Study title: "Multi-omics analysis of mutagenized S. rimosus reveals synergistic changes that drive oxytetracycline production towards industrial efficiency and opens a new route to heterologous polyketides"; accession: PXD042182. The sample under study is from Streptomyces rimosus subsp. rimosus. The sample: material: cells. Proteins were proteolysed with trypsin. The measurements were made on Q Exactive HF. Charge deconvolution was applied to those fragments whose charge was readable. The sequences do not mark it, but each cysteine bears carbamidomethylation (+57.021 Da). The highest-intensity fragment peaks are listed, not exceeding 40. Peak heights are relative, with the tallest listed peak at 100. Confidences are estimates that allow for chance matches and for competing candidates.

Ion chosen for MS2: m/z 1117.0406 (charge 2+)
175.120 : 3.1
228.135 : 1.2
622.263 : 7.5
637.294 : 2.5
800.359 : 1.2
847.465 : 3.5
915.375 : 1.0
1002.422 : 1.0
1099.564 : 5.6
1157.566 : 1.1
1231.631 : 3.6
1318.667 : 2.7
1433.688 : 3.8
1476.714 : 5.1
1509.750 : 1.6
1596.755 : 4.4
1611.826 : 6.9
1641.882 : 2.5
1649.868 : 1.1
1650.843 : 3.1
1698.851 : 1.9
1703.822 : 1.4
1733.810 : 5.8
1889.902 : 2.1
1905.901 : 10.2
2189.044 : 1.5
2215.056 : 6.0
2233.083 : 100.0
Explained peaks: 175.120 y1, 622.263 y5, 1476.714 y12, 1905.901 y16, 1611.826 b14, 2233.083 prec
Interpretation: LVDVSQDVIIREEDCGTER
Confidence: toss-up
Observed mass: 2232.067 Da